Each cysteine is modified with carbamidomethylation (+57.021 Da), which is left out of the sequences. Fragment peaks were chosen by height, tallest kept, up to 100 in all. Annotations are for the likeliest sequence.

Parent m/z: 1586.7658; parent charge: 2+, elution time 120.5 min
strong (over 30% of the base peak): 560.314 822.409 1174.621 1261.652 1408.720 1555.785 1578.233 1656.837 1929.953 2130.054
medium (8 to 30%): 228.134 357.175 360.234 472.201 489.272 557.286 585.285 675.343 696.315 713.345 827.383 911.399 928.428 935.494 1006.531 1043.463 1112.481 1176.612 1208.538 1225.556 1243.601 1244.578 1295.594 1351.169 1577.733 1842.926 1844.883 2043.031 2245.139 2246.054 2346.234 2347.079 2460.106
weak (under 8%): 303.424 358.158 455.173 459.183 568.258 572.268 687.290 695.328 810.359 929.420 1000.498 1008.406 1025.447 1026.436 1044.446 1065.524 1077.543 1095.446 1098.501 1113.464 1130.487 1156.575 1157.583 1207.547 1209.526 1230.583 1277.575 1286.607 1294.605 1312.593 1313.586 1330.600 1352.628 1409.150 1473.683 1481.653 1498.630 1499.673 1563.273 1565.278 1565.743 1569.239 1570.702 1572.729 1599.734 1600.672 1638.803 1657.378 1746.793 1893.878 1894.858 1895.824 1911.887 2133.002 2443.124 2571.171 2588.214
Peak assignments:
y3 +GKR	360.234
y4 +E	489.272
y5 +A	560.314
y6 +D	675.343
y7 +F	822.409
y8 +I	935.494
y9 +A	1006.531
y11 +PA	1174.621
y12 +S	1261.652
y13 +F	1408.720
y14 +F	1555.785
y15 +T	1656.837
y16 +W	1842.926
y17 +S	1929.953
y18 +I	2043.031
y19 +S	2130.054
y19^2	1065.524
y22^2 +NTD	1230.583
y23 +Q	2588.214
y23^2	1294.605
y24^2 +L	1351.169
b2 +NL	228.134
b3 +E	357.175
b4 +D	472.201
b5 +L	585.285
b6 +Q	713.345
b7 +N	827.383
b8 +T	928.428
b9 +D	1043.463
b10 +S	1130.487
b11 +I	1243.601
b12 +S	1330.600
b16	1911.887
y11-17	1157.583
y15-18	1638.803
y22-17	2443.124
y23-17	2571.171
b4-17	455.173
b5-17	568.258
b6-18	695.328
b6-17	696.315
b7-17	810.359
b8-17	911.399
b9-18	1025.447
b9-17	1026.436
b10-18	1112.481
b10-17	1113.464
b11-18	1225.556
b12-18	1312.593
b12-17	1313.586
b13-17	1499.673
b14-18	1599.734
b15-18	1746.793
b16-18	1893.878
b16-17	1894.858
precursor-18^2	1577.733
precursor-17^2	1578.233
int LED	358.158
int QNTD	459.183
Candidate sequences:
1) NLEDLQNTDSISWTFFSPAAIFDAEGKR 99%
Modifications: none; Calculated mass: 3171.5149 Da; Error: +0.7 ppm; Explained intensity: 80%; Bonds covered: 23 of 27; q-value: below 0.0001; Source protein: Oxidoreductase (BATR1942_16265, A0ABM5M227); Species: Bacillus atrophaeus; Stretches of unproven order: N1-L2, P18-A19, G26-R28

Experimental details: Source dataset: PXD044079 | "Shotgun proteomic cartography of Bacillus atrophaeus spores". Origin (species): Bacillus atrophaeus ATCC 9372. Enzymatic digestion was performed using trypsin. Spectra were acquired on Q Exactive HF.